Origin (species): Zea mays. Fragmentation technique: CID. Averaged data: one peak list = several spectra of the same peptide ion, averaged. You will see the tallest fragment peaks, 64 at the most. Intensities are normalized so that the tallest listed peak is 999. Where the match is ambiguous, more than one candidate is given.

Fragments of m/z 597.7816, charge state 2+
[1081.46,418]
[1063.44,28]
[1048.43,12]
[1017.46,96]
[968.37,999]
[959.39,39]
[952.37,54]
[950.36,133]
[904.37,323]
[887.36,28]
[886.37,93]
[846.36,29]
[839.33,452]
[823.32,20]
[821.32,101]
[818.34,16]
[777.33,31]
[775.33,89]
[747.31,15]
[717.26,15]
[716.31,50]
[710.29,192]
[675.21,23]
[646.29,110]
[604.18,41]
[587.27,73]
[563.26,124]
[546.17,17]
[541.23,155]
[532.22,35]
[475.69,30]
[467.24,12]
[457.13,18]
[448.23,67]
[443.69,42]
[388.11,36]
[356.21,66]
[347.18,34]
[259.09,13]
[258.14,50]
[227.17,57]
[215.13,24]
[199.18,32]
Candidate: ILEEM[Oxidation]DTAEK
Est. probability: 99%
Mods: oxidation on M5 | Calculated mass: 1193.5486 Da | Share of listed intensity explained: 85% | Order not fixed by the main ion series: A8-E9
Peaks accounted for:
- 199.18: a2
- 227.17: b2
- 258.14: y2-H2O
- 259.09: internal EE
- 347.18: y3
- 356.21: b3
- 448.23: y4
- 467.24: b4-H2O
- 475.69: y8-H2O²⁺
- 532.22: y9-H2O²⁺
- 541.23: y9²⁺
- 563.26: y5
- 646.29: y6-CH4SO
- 710.29: y6
- 747.31: b6
- 775.33: y7-CH4SO
- 821.32: y7-H2O
- 839.33: y7
- 904.37: y8-CH4SO
- 950.36: y8-H2O
- 968.37: y8
- 1017.46: y9-CH4SO
- 1048.43: b9
- 1063.44: y9-H2O
- 1081.46: y9